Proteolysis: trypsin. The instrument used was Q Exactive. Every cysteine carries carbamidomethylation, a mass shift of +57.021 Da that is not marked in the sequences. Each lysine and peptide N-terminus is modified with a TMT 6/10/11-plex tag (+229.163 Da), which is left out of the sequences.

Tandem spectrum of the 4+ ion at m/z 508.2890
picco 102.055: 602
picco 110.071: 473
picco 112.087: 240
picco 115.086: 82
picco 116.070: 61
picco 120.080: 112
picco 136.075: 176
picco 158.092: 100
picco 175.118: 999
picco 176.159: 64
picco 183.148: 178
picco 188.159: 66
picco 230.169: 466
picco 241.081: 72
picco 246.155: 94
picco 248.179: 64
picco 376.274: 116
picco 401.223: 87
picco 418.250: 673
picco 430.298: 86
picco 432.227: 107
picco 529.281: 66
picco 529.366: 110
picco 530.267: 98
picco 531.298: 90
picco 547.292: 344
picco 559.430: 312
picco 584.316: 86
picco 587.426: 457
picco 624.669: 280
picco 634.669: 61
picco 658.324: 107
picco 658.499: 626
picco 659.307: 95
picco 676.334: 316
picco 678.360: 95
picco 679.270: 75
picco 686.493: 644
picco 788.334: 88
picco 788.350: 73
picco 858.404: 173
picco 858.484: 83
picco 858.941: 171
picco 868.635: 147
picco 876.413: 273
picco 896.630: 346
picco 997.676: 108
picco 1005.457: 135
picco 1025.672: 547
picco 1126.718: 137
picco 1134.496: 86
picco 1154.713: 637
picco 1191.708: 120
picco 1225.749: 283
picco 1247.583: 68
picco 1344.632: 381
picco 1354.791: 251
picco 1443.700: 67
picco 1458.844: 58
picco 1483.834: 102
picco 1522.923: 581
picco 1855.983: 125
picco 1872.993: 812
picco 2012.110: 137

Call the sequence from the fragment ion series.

The precursor sits at m/z 508.2890 with charge 4+, so the neutral mass is 2029.127 Da.

y ions in order from the C-terminus, measured from water plus a proton (19.018):
y1 175.118: +156.100 = R
y3 418.250: +243.132 = a gap that may be R + S (this step gives no order)
y4 547.292: +129.042 = E
y5 676.334: +129.042 = E
y7 876.413: +200.079 = a gap that may be A + E (this step gives no order)
y8 1005.457: +129.044 = E
y9 1134.496: +129.039 = E
y10 1247.583: +113.087 = L/I
y11 1344.632: +97.049 = P
y12 1443.700: +99.068 = V
Mass difference, last y ion to MH+: 586.43 = K(+229.16) with the terminal +229.16

b ions: N-terminus first, starting mass one proton (1.007):
b1 587.426: +586.419 = K(+229.16) with the terminal +229.16
b2 686.493: +99.067 = V
b4 896.630: +210.137 = a gap that may be L/I + P (this step gives no order)
b5 1025.672: +129.042 = E
b6 1154.713: +129.041 = E
b7 1225.749: +71.036 = A
b8 1354.791: +129.042 = E
b9 1483.834: +129.043 = E

Together the steps give KVPLEEAEEE[243.132]R, with each open stretch written as its mass. Any L could be I.

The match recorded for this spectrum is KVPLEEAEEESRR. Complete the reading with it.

243.132: SR, 243.133 by calculation
Whole peptide: calculated 2029.121 Da, measured 2029.127.

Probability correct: 0.99
What each peak is: 102.055 imm. E; 112.087 imm. R-NH3; 158.092 y1-NH3+; 175.118 y1+; 230.169 intact tag; 401.223 y3-NH3+; 418.250 y3+; 529.281 y4-H2O+; 530.267 y4-NH3+; 547.292 y4+; 559.430 a1+; 587.426 b1+; 658.324 y5-H2O+; 658.499 a2+; 659.307 y5-NH3+; 676.334 y5+; 686.493 b2+; 788.350 y6-NH3+; 858.404 y7-H2O+; 868.635 a4+; 876.413 y7+; 896.630 b4+; 997.676 a5+; 1005.457 y8+; 1025.672 b5+; 1126.718 a6+; 1134.496 y9+; 1154.713 b6+; 1225.749 b7+; 1247.583 y10+; 1344.632 y11+; 1354.791 b8+; 1443.700 y12+; 1483.834 b9+